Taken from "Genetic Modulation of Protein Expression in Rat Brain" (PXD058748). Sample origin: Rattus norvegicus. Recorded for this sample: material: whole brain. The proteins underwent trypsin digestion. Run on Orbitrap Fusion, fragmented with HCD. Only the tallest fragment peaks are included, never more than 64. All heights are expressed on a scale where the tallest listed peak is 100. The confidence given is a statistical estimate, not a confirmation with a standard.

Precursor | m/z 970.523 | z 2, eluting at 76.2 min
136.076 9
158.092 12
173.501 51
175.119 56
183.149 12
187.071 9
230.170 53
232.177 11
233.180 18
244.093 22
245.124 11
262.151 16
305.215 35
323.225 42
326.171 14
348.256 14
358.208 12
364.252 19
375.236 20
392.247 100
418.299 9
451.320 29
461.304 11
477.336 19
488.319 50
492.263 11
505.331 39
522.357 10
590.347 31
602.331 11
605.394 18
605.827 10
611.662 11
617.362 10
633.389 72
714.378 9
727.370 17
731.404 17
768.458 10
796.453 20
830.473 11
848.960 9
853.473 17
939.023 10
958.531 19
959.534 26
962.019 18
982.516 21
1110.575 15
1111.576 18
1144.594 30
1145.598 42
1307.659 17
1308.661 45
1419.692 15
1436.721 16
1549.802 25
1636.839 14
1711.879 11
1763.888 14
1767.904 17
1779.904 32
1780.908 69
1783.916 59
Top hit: (+304.21)-SLQYGEQVNEILSR [99%]
PTMs: a TMTpro tag on the N-terminus
Chemical formula: C78[13C]7H139N21[15N]2O28
Theoretical neutral mass: 1939.0335 Da
Protein's organism: Rattus norvegicus
Explained peaks:
136.076 9 immonium Y
158.092 12 y1-NH3
173.501 51 unknown
175.119 56 y1
183.149 12 unknown
187.071 9 internal GE
230.170 53 unknown
232.177 11 unknown
233.180 18 unknown
244.093 22 internal NE
245.124 11 y2-NH3
262.151 16 y2
305.215 35 whole tag
323.225 42 unknown
326.171 14 unknown
348.256 14 unknown
358.208 12 y3-NH3
364.252 19 a1
375.236 20 y3
392.247 100 b1
418.299 9 unknown
451.320 29 unknown
461.304 11 unknown
477.336 19 a2
488.319 50 y4
492.263 11 unknown
505.331 39 b2
522.357 10 unknown
590.347 31 unknown
602.331 11 unknown
605.394 18 a3
605.827 10 unknown
611.662 11 unknown
617.362 10 y5
633.389 72 b3
714.378 9 y6-NH3
727.370 17 unknown
731.404 17 y6
768.458 10 a4
796.453 20 b4
830.473 11 y7
848.960 9 unknown
853.473 17 b5
939.023 10 unknown
958.531 19 y8
959.534 26 unknown
962.019 18 precursor-NH3++
982.516 21 b6
1110.575 15 b7
1111.576 18 b7 M+1
1144.594 30 y10
1145.598 42 y10 M+1
1307.659 17 y11
1308.661 45 unknown
1419.692 15 unknown
1436.721 16 unknown
1549.802 25 unknown
1636.839 14 unknown
1711.879 11 unknown
1763.888 14 unknown
1767.904 17 unknown
1779.904 32 unknown
1780.908 69 unknown
1783.916 59 unknown